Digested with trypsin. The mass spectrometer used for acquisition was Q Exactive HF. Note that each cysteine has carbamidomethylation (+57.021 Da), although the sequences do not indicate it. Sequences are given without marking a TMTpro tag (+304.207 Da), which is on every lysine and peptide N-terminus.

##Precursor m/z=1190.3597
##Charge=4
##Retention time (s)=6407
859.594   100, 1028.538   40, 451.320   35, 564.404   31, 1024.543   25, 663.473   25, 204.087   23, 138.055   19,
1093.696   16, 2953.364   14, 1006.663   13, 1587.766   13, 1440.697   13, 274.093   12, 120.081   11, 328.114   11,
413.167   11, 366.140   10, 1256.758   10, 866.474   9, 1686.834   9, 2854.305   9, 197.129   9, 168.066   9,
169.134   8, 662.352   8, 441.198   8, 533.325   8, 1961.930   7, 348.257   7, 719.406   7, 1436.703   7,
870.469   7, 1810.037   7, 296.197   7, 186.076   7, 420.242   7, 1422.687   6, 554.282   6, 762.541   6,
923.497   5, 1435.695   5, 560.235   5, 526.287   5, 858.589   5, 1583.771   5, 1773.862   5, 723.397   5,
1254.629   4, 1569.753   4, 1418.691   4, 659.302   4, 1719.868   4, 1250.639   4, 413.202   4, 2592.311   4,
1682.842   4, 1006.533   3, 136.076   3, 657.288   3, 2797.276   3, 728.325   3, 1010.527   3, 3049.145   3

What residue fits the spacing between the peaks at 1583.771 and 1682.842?
The observed gap, 99.071, agrees with the residue mass of valine (V), 99.068.

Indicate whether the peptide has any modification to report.
Modifications to report: none.

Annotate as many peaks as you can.
451.320 [y1 +K]; 564.404 [y2 +I]; 663.473 [y3 +V]; 762.541 [y4 +V]; 859.594 [y5 +P]; 1006.663 [y6 +F]; 1093.696 [y7 +S]; 1256.758 [y8 +Y]; 1810.037 [y13]; 420.242 [b1 +D]; 533.325 [b2 +I]; 719.406 [b3 +W]; 866.474 [b4 +F]; 923.497 [b5 +G]; 1024.543 [b6 +T]; 1250.639 [b8 +PE]; 1436.703 [b10 +GE]; 1583.771 [b11 +F]; 1682.842 [b12 +V]; 1006.533 [b6-H2O]; 1418.691 [b10-H2O]; 169.134 [int. VP-CO]; 197.129 [int. VP]; 296.197 [int. PVV]; 328.114 [int. PDD]; 413.167 [int. PEGE]; 441.198 [int. PDDL]; 554.282 [int. PDDLL]; 560.235 [int. PEGEF]; 659.302 [int. PEGEFV]; 120.081 [Imm-F]; 136.076 [Imm-Y]

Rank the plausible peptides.
DIWFGTPEGEFVSMGVISDGNSYGVPDDLLYSFPVVIK, probability 99%

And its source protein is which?
Malate dehydrogenase, cytoplasmic (Mdh1, O88989), residues 256 to 293.

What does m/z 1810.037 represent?
Peak at m/z 1810.037, assigned y13: the last 13 residues (PDDLLYSFPVVIK), charge 1+.